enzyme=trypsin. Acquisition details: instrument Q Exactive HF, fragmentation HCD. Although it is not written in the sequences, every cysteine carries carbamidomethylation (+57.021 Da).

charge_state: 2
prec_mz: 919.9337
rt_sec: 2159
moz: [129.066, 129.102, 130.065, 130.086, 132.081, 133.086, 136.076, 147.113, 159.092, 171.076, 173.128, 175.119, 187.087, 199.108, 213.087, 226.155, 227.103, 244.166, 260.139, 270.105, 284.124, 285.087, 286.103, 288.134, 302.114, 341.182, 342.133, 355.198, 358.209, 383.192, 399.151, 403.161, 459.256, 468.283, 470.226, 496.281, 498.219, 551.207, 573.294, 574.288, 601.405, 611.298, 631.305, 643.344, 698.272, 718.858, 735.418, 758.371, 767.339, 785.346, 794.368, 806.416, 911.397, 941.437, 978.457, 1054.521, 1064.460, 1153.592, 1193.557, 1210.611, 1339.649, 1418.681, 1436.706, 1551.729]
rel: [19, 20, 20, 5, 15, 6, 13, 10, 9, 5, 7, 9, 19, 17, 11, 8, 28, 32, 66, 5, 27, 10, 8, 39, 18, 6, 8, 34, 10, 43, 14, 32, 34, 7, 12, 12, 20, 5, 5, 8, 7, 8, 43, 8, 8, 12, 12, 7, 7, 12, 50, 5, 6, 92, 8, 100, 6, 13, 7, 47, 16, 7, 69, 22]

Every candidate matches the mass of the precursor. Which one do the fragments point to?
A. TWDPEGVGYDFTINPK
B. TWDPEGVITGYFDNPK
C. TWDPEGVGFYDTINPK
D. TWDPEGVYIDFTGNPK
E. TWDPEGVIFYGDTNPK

E

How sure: 99%
Peaks accounted for: 1054.52 y9 | 941.44 y8 | 1436.71 y13 | 260.14 a2 | 794.37 y7 | 1210.61 y11 | 631.31 y6 | 383.19 internal-PEGV | 288.13 b2 | 459.26 y4 | 403.16 b3 | 244.17 y2 | 227.10 internal-PE | 284.12 internal-PEG | 1551.73 y14 | 129.10 y1-H2O | 302.11 internal-WD | 199.11 internal-PE-CO | 1339.65 y12 | 399.15 internal-DPEG | 136.08 Imm-Y | 1153.59 y10 | 496.28 internal-PEGVI | 718.86 y13++ | 785.35 b7 | 213.09 internal-DP | 147.11 y1 | 358.21 y3 | 159.09 Imm-W | 643.34 internal-PEGVIF | 226.16 y2-H2O | 574.29 y5 | 767.34 b7-H2O | 341.18 y3-NH3 | 130.09 y1-NH3